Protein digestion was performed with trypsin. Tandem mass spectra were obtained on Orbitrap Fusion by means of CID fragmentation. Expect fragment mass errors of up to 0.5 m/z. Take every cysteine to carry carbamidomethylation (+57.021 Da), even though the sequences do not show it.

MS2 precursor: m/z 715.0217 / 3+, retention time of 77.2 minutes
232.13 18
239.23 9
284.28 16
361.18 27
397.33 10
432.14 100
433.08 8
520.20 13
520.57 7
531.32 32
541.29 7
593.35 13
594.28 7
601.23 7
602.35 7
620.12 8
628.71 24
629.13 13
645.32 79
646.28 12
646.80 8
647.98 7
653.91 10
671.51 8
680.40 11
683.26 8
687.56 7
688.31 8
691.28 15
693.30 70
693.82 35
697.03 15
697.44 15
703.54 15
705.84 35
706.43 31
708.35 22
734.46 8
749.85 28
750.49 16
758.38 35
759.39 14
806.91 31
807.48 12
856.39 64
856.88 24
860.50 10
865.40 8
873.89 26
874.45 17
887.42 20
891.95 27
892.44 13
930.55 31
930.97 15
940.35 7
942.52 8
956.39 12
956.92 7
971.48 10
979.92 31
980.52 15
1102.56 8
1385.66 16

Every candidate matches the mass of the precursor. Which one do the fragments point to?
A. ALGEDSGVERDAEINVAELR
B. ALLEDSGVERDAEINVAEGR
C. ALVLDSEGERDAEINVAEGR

C, sequence ALVLDSEGERDAEINVAEGR. b and y ions matched: 4 for A, 18 for B and 22 for C.

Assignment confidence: near certain, 99%
Peaks accounted for:
mz,ion
432.14,y4
645.32,y6
693.30,b13^2
856.39,b16^2
758.38,y7
531.32,y5
930.55,y17^2
806.91,b15^2
979.92,y18^2
749.85,b14^2
361.18,y3
891.95,b17^2
873.89,y16^2
628.71,b12^2
708.35,y13^2
887.42,y8
232.13,y2
284.28,b3
1385.66,b13
759.39,y7 13C
593.35,b11^2
646.28,y6 13C
956.39,b18^2
397.33,b4
653.91,y18^3
433.08,y4 13C
940.35,y9-H2O